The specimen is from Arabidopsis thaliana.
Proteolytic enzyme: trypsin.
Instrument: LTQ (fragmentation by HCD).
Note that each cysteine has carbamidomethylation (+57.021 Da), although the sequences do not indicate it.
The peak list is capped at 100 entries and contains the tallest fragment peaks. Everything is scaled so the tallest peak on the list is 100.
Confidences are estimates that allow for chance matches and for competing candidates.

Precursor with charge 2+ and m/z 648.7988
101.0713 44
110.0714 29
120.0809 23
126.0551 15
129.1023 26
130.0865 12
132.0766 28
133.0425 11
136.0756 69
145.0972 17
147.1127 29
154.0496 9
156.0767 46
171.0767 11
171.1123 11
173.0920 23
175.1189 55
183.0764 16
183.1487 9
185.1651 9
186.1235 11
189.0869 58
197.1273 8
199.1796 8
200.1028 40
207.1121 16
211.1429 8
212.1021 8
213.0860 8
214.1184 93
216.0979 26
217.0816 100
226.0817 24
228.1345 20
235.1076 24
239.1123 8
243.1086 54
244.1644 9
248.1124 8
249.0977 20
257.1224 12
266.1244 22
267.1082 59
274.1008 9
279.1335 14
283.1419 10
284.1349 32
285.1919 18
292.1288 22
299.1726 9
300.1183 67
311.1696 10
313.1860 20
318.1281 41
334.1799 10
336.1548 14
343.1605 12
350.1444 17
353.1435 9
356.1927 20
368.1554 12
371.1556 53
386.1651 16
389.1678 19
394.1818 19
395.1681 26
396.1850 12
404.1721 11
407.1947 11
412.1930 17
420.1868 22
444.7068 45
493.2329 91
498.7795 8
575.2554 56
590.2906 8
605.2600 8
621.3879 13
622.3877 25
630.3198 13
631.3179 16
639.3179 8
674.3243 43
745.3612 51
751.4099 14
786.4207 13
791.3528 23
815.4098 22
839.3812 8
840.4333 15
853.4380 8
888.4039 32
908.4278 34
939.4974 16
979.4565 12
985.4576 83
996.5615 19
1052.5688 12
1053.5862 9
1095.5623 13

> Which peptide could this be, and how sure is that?
SETAYAVYQQH
Confidence in the match: near certain, 99%

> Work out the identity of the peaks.
b2+ (217.08), Y immonium (136.08), b3-H2O+ (300.12), y2-NH3+ (267.11), a2+ (189.09), y4+ (575.26), b4-H2O+ (371.16), y6+ (745.36), y1+ (156.08), Q immonium (101.07), y5+ (674.32), b3+ (318.13), y7+ (908.43), y2+ (284.13), H immonium (110.07), y3-NH3+ (395.17), y2-H2O+ (266.12), int. YQQ (420.19), y3-H2O+ (394.18), b4+ (389.17), y3+ (412.19), int. TAY (336.15), y8+ (979.46), int. TAYA (407.19), b6-H2O+ (605.26)